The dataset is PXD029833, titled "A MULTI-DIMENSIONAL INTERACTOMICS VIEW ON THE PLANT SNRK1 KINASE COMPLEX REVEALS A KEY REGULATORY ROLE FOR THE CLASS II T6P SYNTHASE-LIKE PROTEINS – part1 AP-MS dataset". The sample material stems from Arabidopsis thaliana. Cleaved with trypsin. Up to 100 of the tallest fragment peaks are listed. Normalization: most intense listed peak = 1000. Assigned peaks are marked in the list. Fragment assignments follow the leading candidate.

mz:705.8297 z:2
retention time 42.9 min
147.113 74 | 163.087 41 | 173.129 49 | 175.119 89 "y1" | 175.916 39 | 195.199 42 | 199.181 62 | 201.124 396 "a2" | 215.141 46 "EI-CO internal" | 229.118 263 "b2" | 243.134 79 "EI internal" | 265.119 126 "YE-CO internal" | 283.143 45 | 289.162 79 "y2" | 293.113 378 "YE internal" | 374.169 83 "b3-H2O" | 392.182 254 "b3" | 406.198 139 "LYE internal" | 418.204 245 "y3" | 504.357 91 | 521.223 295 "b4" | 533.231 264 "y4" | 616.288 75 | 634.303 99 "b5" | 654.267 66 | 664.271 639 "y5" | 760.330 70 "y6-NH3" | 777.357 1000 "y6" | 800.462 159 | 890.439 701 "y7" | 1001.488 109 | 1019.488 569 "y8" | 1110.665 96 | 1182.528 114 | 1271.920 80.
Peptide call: DLYEILMDENR
Chance of being right: 0.99
Molecular formula: C60H95N15O22S
Mass error: -3.4 ppm
Explained intensity: 84%
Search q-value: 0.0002
Observed mass: 1409.645 Da